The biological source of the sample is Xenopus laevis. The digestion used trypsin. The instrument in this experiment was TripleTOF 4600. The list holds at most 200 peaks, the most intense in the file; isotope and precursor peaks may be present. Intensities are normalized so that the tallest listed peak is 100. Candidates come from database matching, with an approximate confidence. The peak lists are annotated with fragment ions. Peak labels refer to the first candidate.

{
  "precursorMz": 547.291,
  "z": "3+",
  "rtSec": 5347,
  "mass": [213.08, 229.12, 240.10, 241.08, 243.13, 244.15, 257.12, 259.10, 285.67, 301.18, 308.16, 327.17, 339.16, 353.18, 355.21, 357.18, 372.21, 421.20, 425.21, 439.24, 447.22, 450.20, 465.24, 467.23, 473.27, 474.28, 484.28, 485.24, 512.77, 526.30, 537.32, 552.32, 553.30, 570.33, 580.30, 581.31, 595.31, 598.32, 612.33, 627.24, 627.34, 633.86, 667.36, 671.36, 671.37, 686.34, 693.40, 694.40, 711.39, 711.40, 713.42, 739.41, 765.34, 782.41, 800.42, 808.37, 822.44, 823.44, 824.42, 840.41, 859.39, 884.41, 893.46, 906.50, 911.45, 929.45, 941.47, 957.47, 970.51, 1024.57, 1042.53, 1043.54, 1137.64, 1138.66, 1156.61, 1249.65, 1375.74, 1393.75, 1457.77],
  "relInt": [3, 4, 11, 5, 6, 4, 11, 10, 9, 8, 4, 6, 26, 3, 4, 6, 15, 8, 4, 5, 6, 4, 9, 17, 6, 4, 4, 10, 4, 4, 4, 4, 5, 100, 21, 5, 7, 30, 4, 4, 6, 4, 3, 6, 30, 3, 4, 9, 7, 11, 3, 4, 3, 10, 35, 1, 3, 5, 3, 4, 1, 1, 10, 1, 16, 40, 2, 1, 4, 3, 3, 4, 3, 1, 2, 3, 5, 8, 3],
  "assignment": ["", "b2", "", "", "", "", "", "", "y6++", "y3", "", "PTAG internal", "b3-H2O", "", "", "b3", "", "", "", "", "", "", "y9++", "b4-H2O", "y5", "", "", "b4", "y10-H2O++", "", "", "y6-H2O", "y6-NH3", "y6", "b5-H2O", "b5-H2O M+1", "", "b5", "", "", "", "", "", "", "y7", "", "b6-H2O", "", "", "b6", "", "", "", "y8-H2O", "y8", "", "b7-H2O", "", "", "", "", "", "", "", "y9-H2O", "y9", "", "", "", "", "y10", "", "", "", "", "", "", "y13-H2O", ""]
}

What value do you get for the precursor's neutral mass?
From (m/z − 1.00728) × 3 we get 1638.851 Da.

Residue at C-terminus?
The residue is lysine (K).

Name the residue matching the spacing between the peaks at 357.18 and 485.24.
The gap is 128.06, which matches glutamine (Q), residue mass 128.06.

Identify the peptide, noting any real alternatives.
EVQQLLEETPTAGPK
How sure: 0.99
Other possibilities: none